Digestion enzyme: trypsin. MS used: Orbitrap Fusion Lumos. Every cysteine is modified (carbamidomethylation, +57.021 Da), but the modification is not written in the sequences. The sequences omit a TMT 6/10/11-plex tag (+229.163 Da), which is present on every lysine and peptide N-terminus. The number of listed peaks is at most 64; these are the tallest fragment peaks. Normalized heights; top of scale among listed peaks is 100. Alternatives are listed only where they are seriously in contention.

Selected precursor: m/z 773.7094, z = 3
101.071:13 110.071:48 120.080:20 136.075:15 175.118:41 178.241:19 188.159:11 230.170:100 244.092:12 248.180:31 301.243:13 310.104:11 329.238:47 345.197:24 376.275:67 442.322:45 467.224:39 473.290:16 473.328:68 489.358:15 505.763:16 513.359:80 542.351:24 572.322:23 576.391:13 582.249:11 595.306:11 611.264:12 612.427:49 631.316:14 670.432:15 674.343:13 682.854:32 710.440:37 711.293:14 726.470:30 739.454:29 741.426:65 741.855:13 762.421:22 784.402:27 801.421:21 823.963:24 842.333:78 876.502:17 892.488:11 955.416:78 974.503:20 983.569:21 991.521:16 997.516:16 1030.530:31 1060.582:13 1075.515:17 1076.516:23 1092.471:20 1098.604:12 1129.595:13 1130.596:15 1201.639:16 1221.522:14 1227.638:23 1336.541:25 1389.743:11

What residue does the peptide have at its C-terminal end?
R, arginine.

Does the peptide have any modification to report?
Yes - deamidation on N8.

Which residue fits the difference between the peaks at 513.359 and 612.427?
gap=99.068; residue=valine (V); residue mass=99.068

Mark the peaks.
y1+ +R = 175.118; y3+ +YE = 467.224; y4+ +D = 582.249; y5+ +E = 711.293; y6+ +M = 842.333; y7+ +L = 955.416; y8+ +H = 1092.471; y9+ +E = 1221.522; y9++ = 611.264; y10+ +N(deam) = 1336.541; b1+ +V = 329.238; b2+ +L = 442.322; b3+ +A = 513.359; b4+ +V = 612.427; b5+ +N = 726.470; b7+ +QE = 983.569; b8+ +N(deam) = 1098.604; b9+ +E = 1227.638; b10++ +H = 682.854; b10-NH3++ = 674.343; a1+ = 301.243; imm(Q) = 101.071; imm(H) = 110.071; imm(Y) = 136.075; cleaved tag = 230.170

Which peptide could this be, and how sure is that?
VLAVNQEN(deam)EHLMEDYER
Est. probability: 99%

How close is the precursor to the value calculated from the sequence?
That is an error of +0.5 ppm, since the calculated m/z is 773.7090.

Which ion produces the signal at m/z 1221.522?
The ion observed at m/z 1221.522 is y9+. It represents the last 9 residues (EHLMEDYER), charge 1+.

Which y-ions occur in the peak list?
y1, y3, y4, y5, y6, y7, y8, y9 and y10.